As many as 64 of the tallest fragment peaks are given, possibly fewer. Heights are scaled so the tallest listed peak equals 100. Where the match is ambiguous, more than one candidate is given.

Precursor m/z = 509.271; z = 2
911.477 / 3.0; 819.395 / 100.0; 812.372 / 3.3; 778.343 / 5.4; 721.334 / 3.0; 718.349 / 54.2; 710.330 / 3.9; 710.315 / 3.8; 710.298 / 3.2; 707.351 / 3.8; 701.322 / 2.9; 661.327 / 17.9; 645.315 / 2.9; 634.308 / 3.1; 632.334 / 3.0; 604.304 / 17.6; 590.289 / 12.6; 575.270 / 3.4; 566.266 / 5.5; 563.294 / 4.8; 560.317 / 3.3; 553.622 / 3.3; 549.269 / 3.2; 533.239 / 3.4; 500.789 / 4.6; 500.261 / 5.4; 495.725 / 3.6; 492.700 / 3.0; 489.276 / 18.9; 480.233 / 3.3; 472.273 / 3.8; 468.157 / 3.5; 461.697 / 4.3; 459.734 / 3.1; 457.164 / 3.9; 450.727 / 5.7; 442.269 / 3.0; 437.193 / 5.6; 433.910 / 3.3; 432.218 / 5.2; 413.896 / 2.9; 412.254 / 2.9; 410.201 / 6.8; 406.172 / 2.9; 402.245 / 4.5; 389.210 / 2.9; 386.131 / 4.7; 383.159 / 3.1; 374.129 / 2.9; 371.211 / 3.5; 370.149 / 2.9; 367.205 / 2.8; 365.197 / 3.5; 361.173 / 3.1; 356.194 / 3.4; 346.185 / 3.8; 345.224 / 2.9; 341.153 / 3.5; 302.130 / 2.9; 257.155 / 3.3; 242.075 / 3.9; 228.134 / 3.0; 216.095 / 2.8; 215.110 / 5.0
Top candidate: VVTGGDSGIGR (prob. 99%)
Elemental formula: C41H72N14O16; Calculated monoisotopic mass: 1016.5251 Da; Intensity explained: 57%; Bonds covered: 8 of 10; Observed mass: 1016.527 Da
Identified fragments:
345.224: y3
402.245: y4
489.276: y5
604.304: y6
661.327: y7
718.349: y8
819.395: y9
410.201: y9++
459.734: y10++
215.110: y2-NH3
701.322: y8-NH3
450.727: y10-H2O++
500.261: precursor-H2O++
228.134: internal-GIG

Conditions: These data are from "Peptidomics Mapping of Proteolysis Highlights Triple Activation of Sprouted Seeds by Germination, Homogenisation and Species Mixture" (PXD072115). The study examines how germination, homogenisation of sprouts and co-incubation of homogenates from different species enhance proteolysis of seed proteins. Peptides released from chickpea, lentil, mung bean and broccoli were profiled in soaked seeds, sprouted seeds, and homogenised sprouts incubated alone or mixed with other species. Tandem mass spectra were obtained on timsTOF Pro.